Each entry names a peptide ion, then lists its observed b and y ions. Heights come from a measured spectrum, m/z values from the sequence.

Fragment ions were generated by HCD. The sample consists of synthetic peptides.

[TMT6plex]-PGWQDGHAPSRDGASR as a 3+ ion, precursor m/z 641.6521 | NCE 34
175.119: 766 [y1]
262.151: 62 [y2]
333.188: 31 [y3]
384.244: 125 [b2]
390.210: 766 [y4]
423.215: 141 [y8++]
458.733: 62 [y9++]
504.248: 188 [b7++]
505.237: 156 [y5]
527.263: 62 [y10++]
539.767: 31 [b8++]
555.774: 1000 [y11++]
570.324: 172 [b3]
613.287: 31 [y12++]
677.316: 78 [y13++]
698.382: 156 [b4]
767.373: 156 [b12++]
770.356: 31 [y14++]
795.884: 31 [b13++]
798.867: 47 [y15++]
813.409: 641 [b5]
831.403: 62 [b14++]
845.422: 94 [y8]
870.431: 547 [b6]
874.919: 188 [b15++]
916.460: 31 [y9]
1007.490: 78 [b7]
1078.527: 47 [b8]
1110.540: 62 [y11]

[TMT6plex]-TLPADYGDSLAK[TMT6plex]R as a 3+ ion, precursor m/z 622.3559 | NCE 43
175.119: 490 [y1]
266.692: 10 [y2++]
302.211: 40 [y3++]
331.218: 1000 [b1]
358.753: 50 [y4++]
402.269: 890 [y5++]
444.302: 810 [b2]
459.782: 20 [y6++]
488.293: 30 [y7++]
532.377: 20 [y2]
541.355: 20 [b3]
569.825: 460 [y8++]
603.414: 50 [y3]
612.392: 120 [b4]
627.338: 20 [y9++]
662.857: 20 [y10++]
711.383: 240 [y11++]
716.498: 30 [y4]
727.419: 440 [b5]
767.925: 40 [y12++]
803.530: 120 [y5]
845.974: 20 [b12++]
890.482: 20 [b6]
918.557: 10 [y6]
947.504: 10 [b7]
975.578: 50 [y7]
1062.531: 50 [b8]
1138.642: 60 [y8]
1149.562: 20 [b9]
1253.669: 30 [y9]
1324.706: 30 [y10]
1421.759: 50 [y11]

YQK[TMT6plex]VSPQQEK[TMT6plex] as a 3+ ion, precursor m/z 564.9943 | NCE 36
292.129: 220 [b2]
317.192: 20 [y3++]
325.197: 550 [b3++]
376.276: 500 [y1]
381.221: 30 [y4++]
418.247: 70 [b5++]
429.748: 420 [y5++]
466.774: 30 [b6++]
473.264: 60 [y6++]
505.318: 520 [y2]
633.377: 790 [y3]
649.387: 440 [b3]
701.427: 200 [y8++]
748.456: 270 [b4]
761.435: 200 [y4]
835.488: 490 [b5]
858.488: 1000 [y5]
945.520: 220 [y6]
1060.599: 20 [b7]

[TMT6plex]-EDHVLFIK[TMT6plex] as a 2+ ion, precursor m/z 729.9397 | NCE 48
359.213: 220 [b1]
376.276: 270 [y1]
474.240: 1000 [b2]
489.360: 90 [y2]
611.299: 470 [b3]
636.428: 60 [y3]
710.367: 120 [b4]
749.512: 40 [y4]
823.451: 50 [b5]

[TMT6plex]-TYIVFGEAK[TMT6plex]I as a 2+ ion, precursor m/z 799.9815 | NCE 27
331.218: 470 [b1]
489.360: 160 [y2]
494.281: 380 [b2]
560.397: 260 [y3]
607.365: 580 [b3]
706.434: 860 [b4]
734.434: 1000 [b9++]
746.461: 530 [y5]
853.502: 360 [b5]
893.529: 790 [y6]
992.598: 580 [y7]
1039.566: 160 [b7]
1105.682: 220 [y8]
1268.745: 260 [y9]

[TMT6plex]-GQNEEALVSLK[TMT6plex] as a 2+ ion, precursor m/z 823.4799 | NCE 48
287.192: 620 [b1]
376.276: 620 [y1]
415.250: 480 [b2]
489.360: 220 [y2]
529.293: 510 [b3]
576.392: 340 [y3]
658.336: 590 [b4]
675.460: 110 [y4]
787.378: 1000 [b5]
788.544: 40 [y5]
858.415: 750 [b6]
859.581: 30 [y6]
971.500: 250 [b7]
1070.568: 50 [b8]
1157.600: 20 [b9]

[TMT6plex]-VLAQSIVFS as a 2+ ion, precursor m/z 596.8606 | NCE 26
253.118: 390 [y2]
329.239: 10 [b1]
352.187: 40 [y3]
442.323: 20 [b2]
513.360: 40 [b3]
641.418: 120 [b4]
728.450: 560 [b5]
841.534: 830 [b6]
940.603: 1000 [b7]

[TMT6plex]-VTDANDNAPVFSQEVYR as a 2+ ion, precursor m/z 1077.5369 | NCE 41
175.119: 550 [y1]
329.239: 700 [b1]
338.182: 140 [y2]
430.286: 230 [b2]
437.251: 270 [y3]
545.313: 1000 [b3]
566.293: 100 [y4]
616.350: 210 [b4]
694.352: 60 [y5]
730.393: 150 [b5]
781.384: 140 [y6]
845.420: 440 [b6]
928.452: 120 [y7]
959.463: 300 [b7]
1030.500: 250 [b8]
1124.573: 210 [y9]
1195.611: 100 [y10]
1309.654: 240 [y11]
1609.760: 40 [y14]

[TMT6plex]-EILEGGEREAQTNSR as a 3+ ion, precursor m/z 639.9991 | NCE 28
175.119: 80 [y1]
262.151: 30 [y2]
359.213: 70 [b1]
376.194: 10 [y3]
472.297: 50 [b2]
477.242: 40 [y4]
481.244: 150 [y8++]
557.309: 100 [b8++]
585.381: 70 [b3]
602.787: 1000 [y11++]
605.300: 60 [y5]
621.830: 80 [b9++]
657.349: 40 [b10++]
667.308: 20 [y12++]
676.337: 70 [y6]
714.424: 290 [b4]
721.378: 60 [b11++]
723.850: 40 [y13++]
771.445: 20 [b5]
771.902: 40 [b12++]
780.392: 70 [y14++]
805.380: 50 [y7]
828.466: 20 [b6]
828.923: 60 [b13++]
872.439: 70 [b14++]
957.509: 30 [b7]

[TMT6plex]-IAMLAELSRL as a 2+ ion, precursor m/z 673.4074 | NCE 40
288.203: 50 [y2]
343.254: 460 [b1]
375.235: 210 [y3]
414.291: 370 [b2]
488.319: 200 [y4]
545.332: 410 [b3]
607.860: 120 [b9++]
617.362: 1000 [y5]
658.416: 440 [b4]
688.399: 140 [y6]
729.453: 410 [b5]
801.483: 80 [y7]
858.496: 550 [b6]
932.523: 100 [y8]
971.580: 60 [b7]
1003.560: 350 [y9]
1058.612: 70 [b8]